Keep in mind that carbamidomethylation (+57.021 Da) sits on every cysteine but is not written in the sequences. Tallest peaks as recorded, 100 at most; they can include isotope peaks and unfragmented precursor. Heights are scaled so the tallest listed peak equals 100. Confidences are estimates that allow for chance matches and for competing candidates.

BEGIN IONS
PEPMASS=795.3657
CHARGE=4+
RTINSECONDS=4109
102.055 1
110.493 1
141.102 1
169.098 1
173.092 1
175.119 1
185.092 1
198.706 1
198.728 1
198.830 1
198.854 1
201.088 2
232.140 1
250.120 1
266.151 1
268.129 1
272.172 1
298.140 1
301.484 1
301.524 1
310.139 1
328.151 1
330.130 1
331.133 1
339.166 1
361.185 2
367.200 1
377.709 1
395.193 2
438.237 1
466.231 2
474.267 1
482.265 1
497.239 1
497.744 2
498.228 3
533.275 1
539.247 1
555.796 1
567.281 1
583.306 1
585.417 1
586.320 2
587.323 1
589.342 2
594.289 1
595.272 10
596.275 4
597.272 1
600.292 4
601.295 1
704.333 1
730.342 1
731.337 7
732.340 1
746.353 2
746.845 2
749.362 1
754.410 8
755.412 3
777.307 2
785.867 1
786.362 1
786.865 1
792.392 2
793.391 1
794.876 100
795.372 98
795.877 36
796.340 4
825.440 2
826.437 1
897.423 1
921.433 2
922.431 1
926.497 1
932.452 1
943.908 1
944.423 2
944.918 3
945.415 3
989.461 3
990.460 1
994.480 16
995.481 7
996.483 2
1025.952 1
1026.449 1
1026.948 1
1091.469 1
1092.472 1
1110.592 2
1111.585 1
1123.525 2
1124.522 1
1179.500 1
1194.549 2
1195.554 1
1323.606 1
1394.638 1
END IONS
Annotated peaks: precursor 4+ (795.372), y8 (754.410), y8 M+1 (755.412), y6 (586.320), y9 (825.440), y12 (1110.592), b8 (792.392), b9 (921.433), y12 M+1 (1111.585), y8 2+ (377.709), y12 2+ (555.796), internal PAP (266.151), b3 (328.151), b5 (539.247), y10 (926.497), b3-H2O (310.139), immonium E (102.055), internal PNGPVE (594.289), y6 M+1 (587.323), b9 M+1 (922.431), y9 M+1 (826.437), b8 M+1 (793.391)
Proposed sequence: PTEPNGPVEGQGDGSSGSQTADPSTAPAPAAAEK [high]
Modified residues: none; Theoretical neutral mass: 3177.4334 Da; Mass error: +0.1 ppm; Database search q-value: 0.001; Protein's organism: Gallus gallus; Measured neutral mass: 3177.434 Da; Stretches of unproven order: P1-E3, P4-N5, G6-V8, G10-D22, P23-S24, P27-A28, P29-K34

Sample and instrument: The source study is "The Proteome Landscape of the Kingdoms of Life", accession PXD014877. Recorded for this sample: organism: Gallus gallus; fraction: high-pH fraction 7. The proteins were cleaved with trypsin. Instrument: Q Exactive, HCD.